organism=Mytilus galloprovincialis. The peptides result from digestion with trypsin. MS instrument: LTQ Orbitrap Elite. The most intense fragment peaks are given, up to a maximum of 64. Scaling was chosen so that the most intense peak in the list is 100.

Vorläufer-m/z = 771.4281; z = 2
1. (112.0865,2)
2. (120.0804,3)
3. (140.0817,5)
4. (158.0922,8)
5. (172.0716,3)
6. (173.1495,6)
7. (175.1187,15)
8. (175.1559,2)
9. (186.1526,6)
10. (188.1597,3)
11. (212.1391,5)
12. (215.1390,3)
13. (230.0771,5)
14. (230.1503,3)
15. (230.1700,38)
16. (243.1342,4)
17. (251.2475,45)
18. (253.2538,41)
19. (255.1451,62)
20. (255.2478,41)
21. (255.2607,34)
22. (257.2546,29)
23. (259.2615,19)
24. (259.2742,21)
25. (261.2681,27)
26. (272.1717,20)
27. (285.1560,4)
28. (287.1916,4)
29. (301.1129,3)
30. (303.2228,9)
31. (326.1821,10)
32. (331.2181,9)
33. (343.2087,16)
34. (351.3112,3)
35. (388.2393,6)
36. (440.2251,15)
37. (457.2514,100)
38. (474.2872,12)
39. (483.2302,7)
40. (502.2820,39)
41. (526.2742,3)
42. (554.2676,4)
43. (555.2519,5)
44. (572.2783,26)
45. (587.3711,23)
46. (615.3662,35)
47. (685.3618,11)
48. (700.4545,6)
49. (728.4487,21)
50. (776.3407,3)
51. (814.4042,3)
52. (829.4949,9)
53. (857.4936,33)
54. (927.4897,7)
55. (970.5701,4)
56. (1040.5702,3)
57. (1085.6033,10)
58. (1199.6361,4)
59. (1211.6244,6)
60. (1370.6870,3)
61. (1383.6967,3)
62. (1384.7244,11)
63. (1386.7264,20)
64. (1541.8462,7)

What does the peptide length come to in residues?
Residue count: 12.

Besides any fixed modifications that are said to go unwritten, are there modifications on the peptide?
Yes, as follows: a TMT 6/10/11-plex tag on the N-terminus and deamidation on N8.

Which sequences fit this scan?
[TMT6plex]-TGNILEIN[Deamidated]NAPR (high, 99%)

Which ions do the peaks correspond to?
457.2514 = y(4); 255.1451 = y(2)-NH3; 502.2820 = b(3); 230.1700 = tag ion; 615.3662 = b(4); 857.4936 = b(6); 572.2783 = y(5); 587.3711 = a(4); 728.4487 = b(5); 272.1717 = y(2); 343.2087 = y(3); 175.1187 = y(1); 440.2251 = y(4)-NH3; 474.2872 = a(3); 685.3618 = y(6); 1085.6033 = b(8); 326.1821 = y(3)-NH3; 303.2228 = a(1); 331.2181 = b(1); 829.4949 = a(6); 158.0922 = y(1)-NH3; 1541.8462 = p; 927.4897 = y(8); 700.4545 = a(5); 388.2393 = b(2); 555.2519 = y(5)-NH3; 230.0771 = int(N[Deamidated]N); 970.5701 = b(7); 285.1560 = int(GNI); 1199.6361 = b(9); 243.1342 = int(LE); 814.4042 = y(7); 215.1390 = int(LE-CO); 1040.5702 = y(9); 301.1129 = int(N[Deamidated]NA); 172.0716 = int(GN); 112.0865 = Imm-R-NH3

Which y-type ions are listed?
y1, y2, y3, y4, y5, y6, y7, y8 and y9.

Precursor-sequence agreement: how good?
Calculated m/z: 771.4279; error: +0.3 ppm.

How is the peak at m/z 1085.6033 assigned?
The ion b(8) gives the peak at m/z 1085.6033; it corresponds to the first 8 residues (TGNILEIN), charge 1+.